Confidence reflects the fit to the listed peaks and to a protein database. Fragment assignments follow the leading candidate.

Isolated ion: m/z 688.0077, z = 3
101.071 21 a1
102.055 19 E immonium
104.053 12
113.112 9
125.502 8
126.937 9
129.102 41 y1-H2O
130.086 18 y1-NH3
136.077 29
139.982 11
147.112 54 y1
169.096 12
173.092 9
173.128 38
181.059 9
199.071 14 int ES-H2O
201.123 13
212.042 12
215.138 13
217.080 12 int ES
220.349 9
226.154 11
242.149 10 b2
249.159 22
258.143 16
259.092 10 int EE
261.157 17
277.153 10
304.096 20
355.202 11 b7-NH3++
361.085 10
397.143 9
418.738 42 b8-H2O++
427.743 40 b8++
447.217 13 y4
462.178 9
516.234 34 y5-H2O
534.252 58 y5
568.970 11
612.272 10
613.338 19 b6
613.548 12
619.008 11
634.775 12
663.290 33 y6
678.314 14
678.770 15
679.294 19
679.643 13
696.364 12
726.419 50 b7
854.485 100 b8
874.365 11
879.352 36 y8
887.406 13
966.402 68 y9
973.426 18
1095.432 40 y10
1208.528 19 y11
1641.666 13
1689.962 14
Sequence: QLRSGALQIESSEESDQGK (98%)
Modified residues: none | Explained intensity: 60% | Bond coverage: 11 of 18 | Source protein: Receptor-type tyrosine-protein phosphatase F (PTPRF, P10586) | Organism: Homo sapiens

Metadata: The sample was sourced from Homo sapiens. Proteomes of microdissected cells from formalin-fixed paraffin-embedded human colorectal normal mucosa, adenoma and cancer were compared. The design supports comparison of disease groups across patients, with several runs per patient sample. Conditions of this sample: material: colorectal tissue, microdissected cells (FFPE); clinical group: adenoma. Digestion protease: trypsin. Method used for fragmentation: HCD.